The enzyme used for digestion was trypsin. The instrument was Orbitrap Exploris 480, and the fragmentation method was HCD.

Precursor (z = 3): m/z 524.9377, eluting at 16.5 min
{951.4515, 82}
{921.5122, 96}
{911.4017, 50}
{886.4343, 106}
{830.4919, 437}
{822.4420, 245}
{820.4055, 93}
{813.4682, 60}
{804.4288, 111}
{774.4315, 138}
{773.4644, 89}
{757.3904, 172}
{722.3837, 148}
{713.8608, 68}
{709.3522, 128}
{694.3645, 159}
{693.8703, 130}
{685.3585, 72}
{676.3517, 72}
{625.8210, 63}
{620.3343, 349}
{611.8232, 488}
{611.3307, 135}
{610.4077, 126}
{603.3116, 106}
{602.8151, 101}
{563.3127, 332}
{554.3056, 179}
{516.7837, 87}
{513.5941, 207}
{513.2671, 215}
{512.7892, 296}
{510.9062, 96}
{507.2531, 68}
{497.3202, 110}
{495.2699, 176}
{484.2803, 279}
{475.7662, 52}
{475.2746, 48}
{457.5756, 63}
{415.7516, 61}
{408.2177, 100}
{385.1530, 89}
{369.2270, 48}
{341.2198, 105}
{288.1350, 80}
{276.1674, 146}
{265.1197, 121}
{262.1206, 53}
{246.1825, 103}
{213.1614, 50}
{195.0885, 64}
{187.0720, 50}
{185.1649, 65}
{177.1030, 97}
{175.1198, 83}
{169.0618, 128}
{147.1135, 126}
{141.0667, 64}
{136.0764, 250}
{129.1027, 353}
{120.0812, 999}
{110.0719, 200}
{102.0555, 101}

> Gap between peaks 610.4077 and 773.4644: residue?
The two peaks differ by 163.0567; this matches tyrosine (Y), residue mass 163.0633.

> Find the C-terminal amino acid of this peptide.
Residue: lysine (K).

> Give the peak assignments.
a1 102.06
imm(H) 110.07
imm(F) 120.08
y1-H2O 129.10
imm(Y) 136.08
y1 147.11
b2-H2O 169.06
b2 187.07
internal GH 195.09
internal FN 262.12
y3 341.22
y7 2+ 415.75
y8-NH3 2+ 475.77
y8 2+ 484.28
y4 497.32
y9 2+ 512.79
y10-H2O 2+ 554.31
y10 2+ 563.31
y5 610.41
y11-H2O 2+ 611.33
y11-NH3 2+ 611.82
y11 2+ 620.33
y12-NH3 2+ 685.36
y12 2+ 693.87
b13 2+ 713.86
y13 2+ 722.38
y6 773.46
y7-NH3 813.47
y7 830.49

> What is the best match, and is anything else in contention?
EGFNTGHGYIRPPK, 0.99

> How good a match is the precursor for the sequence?
Compared with the calculated m/z (524.9354), the error amounts to +4.3 ppm.

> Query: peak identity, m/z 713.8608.
m/z 713.8608 is b13 2+: the first 13 residues (EGFNTGHGYIRPP), charge 2+.

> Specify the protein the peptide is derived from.
Anaerobic ribonucleoside-triphosphate reductase (nrdD, A0A6N7ISY5, Desulfofundulus thermobenzoicus), residues 182 to 195 (other genes whose proteins hold it: 1).